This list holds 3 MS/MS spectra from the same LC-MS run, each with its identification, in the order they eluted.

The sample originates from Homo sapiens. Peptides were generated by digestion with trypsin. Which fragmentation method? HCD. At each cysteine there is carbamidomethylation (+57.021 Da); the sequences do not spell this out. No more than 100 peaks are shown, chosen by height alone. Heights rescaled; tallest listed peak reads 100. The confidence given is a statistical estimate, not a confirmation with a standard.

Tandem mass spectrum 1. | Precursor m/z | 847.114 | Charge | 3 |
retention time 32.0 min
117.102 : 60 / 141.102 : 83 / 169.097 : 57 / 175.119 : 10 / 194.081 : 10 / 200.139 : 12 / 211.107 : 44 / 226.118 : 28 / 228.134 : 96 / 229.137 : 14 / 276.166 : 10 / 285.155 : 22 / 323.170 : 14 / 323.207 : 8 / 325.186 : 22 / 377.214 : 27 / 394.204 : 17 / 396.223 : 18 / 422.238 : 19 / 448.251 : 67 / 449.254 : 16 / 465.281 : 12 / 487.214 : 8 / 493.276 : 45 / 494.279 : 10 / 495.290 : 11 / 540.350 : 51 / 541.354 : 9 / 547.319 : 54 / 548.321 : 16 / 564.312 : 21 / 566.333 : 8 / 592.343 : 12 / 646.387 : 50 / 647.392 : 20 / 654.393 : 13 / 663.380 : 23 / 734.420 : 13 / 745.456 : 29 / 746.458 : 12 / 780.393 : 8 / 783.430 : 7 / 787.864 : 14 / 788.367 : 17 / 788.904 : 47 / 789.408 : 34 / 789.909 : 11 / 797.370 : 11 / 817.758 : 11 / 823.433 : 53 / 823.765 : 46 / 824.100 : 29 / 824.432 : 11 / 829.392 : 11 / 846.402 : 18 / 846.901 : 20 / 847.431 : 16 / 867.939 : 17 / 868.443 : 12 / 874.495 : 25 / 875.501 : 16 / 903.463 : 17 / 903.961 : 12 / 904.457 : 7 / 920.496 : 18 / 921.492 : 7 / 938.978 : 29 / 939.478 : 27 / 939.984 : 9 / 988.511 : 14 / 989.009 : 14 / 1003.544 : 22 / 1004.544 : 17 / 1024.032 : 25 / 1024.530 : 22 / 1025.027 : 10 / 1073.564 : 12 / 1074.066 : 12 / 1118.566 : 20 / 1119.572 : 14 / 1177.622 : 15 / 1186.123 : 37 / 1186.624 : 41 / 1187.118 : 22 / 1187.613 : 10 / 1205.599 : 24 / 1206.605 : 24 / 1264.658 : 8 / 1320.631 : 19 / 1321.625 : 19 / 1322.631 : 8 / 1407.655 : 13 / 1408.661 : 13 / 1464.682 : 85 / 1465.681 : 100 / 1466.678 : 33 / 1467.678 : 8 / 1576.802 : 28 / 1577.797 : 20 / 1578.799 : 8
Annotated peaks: 540.350 = y5 | 654.393 = y6 +N | 783.430 = y7 +E | 920.496 = y8 +H | 1177.622 = y11 +GSI | 1264.658 = y12 +S | 1576.802 = y15 +PNT | 788.904 = y15(2+) | 867.939 = y17(2+) +GT | 903.463 = y18(2+) +A | 938.978 = y19(2+) +A | 988.511 = y20(2+) +V | 1024.032 = y21(2+) +A | 1073.564 = y22(2+) +V | 1186.123 = y24(2+) +PQ | 823.433 = y25(3+) +P | 169.097 = b2 +AP | 394.204 = b4 +PQ | 493.276 = b5 +V | 564.312 = b6 +A | 663.380 = b7 +V | 734.420 = b8 +A | 200.139 = y2-H2O | 780.393 = y15-NH3(2+) | 141.102 = a2 | 465.281 = a5 | 323.170 = int. PPQ | 323.207 = int. PPK | 325.186 = int. PQV | 396.223 = int. PQVA | 422.238 = int. PPQV | 495.290 = int. PQVAV | 566.333 = int. PQVAVA | 592.343 = int. PPQVAV | 494.279 = b5 isotope | 541.354 = y5 isotope | 789.408 = y15(2+) isotope | 789.909 = y15(2+) 2nd isotope | 823.765 = y25(3+) isotope | 824.100 = y25(3+) 2nd isotope | 824.432 = y25(3+) 3rd isotope | 868.443 = y17(2+) isotope | 903.961 = y18(2+) isotope | 904.457 = y18(2+) 2nd isotope | 921.492 = y8 isotope | 939.478 = y19(2+) isotope | 939.984 = y19(2+) 2nd isotope | 989.009 = y20(2+) isotope | 1024.530 = y21(2+) isotope | 1025.027 = y21(2+) 2nd isotope | 1074.066 = y22(2+) isotope | 1186.624 = y24(2+) isotope | 1187.118 = y24(2+) 2nd isotope | 1187.613 = y24(2+) 3rd isotope | 1577.797 = y15 isotope | 1578.799 = y15 2nd isotope
Candidate sequences:
1) APPQVAVAAGTPNTSGSIHENPPKAK, near certain, 99%
Modified residues: none; Share of listed intensity explained: 50%; Protein match: IQ domain-containing protein N (IQCN, Q9H0B3); Residues the ladder does not order: P3-Q4, G10-T11, P12-T14, G16-I18, P22-K26

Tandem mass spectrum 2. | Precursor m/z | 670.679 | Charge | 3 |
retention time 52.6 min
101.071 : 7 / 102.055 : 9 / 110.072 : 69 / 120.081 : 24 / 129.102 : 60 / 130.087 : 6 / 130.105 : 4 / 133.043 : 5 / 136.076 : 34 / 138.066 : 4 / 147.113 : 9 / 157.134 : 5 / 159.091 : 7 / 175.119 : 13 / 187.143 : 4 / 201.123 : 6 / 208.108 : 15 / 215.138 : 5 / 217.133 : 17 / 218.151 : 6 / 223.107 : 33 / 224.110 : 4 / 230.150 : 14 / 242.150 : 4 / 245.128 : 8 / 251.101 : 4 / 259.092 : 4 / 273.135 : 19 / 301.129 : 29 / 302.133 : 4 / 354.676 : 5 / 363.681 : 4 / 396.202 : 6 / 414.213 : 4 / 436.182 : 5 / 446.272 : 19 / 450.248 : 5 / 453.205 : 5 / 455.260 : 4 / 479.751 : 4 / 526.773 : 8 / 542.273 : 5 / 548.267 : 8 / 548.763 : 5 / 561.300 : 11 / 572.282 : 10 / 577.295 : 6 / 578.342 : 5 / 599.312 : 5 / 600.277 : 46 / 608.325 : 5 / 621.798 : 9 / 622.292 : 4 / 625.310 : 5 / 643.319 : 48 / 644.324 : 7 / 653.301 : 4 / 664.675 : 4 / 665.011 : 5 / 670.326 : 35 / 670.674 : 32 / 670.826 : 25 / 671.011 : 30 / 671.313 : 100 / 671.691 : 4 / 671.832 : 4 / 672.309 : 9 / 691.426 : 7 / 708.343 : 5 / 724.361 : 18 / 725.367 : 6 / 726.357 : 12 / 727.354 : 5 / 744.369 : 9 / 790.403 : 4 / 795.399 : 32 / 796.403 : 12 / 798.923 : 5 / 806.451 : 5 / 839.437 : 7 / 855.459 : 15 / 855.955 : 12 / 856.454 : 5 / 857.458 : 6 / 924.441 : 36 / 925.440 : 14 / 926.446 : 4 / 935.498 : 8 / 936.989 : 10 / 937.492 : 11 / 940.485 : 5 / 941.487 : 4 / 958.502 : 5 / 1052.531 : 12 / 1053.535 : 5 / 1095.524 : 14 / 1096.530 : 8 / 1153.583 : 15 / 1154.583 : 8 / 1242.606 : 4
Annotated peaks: 175.119 = y1 +R | 446.272 = y4 +ALS | 561.300 = y5 +D | 724.361 = y6 +Y | 795.399 = y7 +A | 924.441 = y8 +E | 1052.531 = y9 +K | 526.773 = y9(2+) | 1153.583 = y10 +T | 577.295 = y10(2+) | 798.923 = y14(2+) | 855.459 = y15(2+) +L | 936.989 = y16(2+) +Y | 301.129 = b2 +HY | 414.213 = b3 +L | 542.273 = b4 +Q | 643.319 = b5 +T | 744.369 = b6 +T | 857.458 = b7 +I | 958.502 = b8 +T | 479.751 = b8(2+) | 608.325 = b10(2+) +KE | 245.128 = y2-NH3 | 790.403 = y14-NH3(2+) | 396.202 = b3-H2O | 625.310 = b5-H2O | 726.357 = b6-H2O | 363.681 = b6-H2O(2+) | 839.437 = b7-H2O | 940.485 = b8-H2O | 599.312 = b10-H2O(2+) | 273.135 = a2 | 664.675 = precursor-H2O(3+) | 187.143 = int. TI-CO | 201.123 = int. LS | 215.138 = int. TI | 230.150 = int. TK | 242.150 = int. LQ | 101.071 = immonium Q | 102.055 = immonium E | 110.072 = immonium H | 136.076 = immonium Y | 302.133 = b2 isotope | 644.324 = b5 isotope | 665.011 = precursor-H2O(3+) isotope | 725.367 = y6 isotope | 796.403 = y7 isotope | 855.955 = y15(2+) isotope | 856.454 = y15(2+) 2nd isotope | 925.440 = y8 isotope | 926.446 = y8 2nd isotope | 937.492 = y16(2+) isotope | 941.487 = b8-H2O isotope | 1053.535 = y9 isotope | 1154.583 = y10 isotope
Candidate sequences:
1) HYLQTTITKEAYDALSR, near certain, 99%
Modified residues: none; Share of listed intensity explained: 51%; Protein match: Polyamine-modulated factor 1-binding protein 1 (PMFBP1, Q8TBY8); Residues the ladder does not order: A14-S16

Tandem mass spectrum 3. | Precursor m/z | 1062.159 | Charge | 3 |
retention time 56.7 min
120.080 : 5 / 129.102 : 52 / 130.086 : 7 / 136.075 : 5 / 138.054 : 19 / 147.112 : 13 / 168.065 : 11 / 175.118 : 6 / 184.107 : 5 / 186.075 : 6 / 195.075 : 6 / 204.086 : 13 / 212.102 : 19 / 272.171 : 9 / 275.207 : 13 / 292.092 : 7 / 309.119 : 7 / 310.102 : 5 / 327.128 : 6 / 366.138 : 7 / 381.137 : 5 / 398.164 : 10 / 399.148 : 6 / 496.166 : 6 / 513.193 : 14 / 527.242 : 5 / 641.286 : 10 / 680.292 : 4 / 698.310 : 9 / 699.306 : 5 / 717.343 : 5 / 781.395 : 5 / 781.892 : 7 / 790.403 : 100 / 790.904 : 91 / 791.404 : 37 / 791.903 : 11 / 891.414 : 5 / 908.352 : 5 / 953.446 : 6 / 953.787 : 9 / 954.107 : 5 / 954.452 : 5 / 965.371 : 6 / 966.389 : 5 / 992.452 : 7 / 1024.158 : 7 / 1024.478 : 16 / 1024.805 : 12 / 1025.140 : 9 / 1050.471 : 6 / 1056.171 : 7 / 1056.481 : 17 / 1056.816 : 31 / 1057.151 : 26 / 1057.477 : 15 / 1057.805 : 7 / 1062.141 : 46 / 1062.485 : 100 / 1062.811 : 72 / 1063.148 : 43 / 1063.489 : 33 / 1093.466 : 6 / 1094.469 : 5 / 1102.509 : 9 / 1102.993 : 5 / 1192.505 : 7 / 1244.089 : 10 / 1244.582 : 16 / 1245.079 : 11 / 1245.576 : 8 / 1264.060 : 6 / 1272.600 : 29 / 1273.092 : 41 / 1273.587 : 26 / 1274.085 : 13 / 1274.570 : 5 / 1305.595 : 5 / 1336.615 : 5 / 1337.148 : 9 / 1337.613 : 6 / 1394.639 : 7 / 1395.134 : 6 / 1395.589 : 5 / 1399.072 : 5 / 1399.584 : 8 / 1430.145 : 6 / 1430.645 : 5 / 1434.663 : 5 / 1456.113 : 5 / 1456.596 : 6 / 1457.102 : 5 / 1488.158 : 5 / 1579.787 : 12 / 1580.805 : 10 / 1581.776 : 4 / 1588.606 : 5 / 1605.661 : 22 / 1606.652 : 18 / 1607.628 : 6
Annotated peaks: 147.112 = y1 +K | 275.207 = y2 +K | 1579.787 = y12 | 790.403 = y12(2+) | 1102.509 = y17(2+) | 1244.089 = y19(2+) +PW | 1272.600 = y20(2+) +G | 1336.615 = y21(2+) +K | 953.446 = y23(3+) +AD | 212.102 = b2 +NP | 327.128 = b3 +D | 398.164 = b4 +A | 513.193 = b5 +D | 641.286 = b6 +K | 698.310 = b7 +G | 1605.661 = b14 | 1399.072 = b23(2+) | 129.102 = y1-H2O | 130.086 = y1-NH3 | 781.395 = y12-H2O(2+) | 781.892 = y12-NH3(2+) | 1264.060 = y20-NH3(2+) | 195.075 = b2-NH3 | 309.119 = b3-H2O | 310.102 = b3-NH3 | 381.137 = b4-NH3 | 496.166 = b5-NH3 | 680.292 = b7-H2O | 1588.606 = b14-NH3 | 184.107 = a2 | 1056.481 = precursor-NH3(3+) | 399.148 = int. PDAD | 527.242 = int. PDADK | 120.080 = immonium F | 136.075 = immonium Y | 790.904 = y12(2+) isotope | 791.404 = y12(2+) 2nd isotope | 791.903 = y12(2+) 3rd isotope | 953.787 = y23(3+) isotope | 1056.816 = precursor-NH3(3+) isotope | 1057.151 = precursor-NH3(3+) 2nd isotope | 1057.477 = precursor-NH3(3+) 3rd isotope | 1244.582 = y19(2+) isotope | 1245.079 = y19(2+) 2nd isotope | 1245.576 = y19(2+) 3rd isotope | 1273.092 = y20(2+) isotope | 1273.587 = y20(2+) 2nd isotope | 1274.085 = y20(2+) 3rd isotope | 1399.584 = b23(2+) isotope | 1606.652 = b14 isotope
Candidate sequences:
1) NPDADKGPWCFTTDPSVRWEYCNLKK, very likely, 90%
Modified residues: only the fixed ones; Share of listed intensity explained: 57%; Protein match: Plasminogen (PLG, P00747); Residues the ladder does not order: N1-P2, P8-W9, C10-D14, P15-N23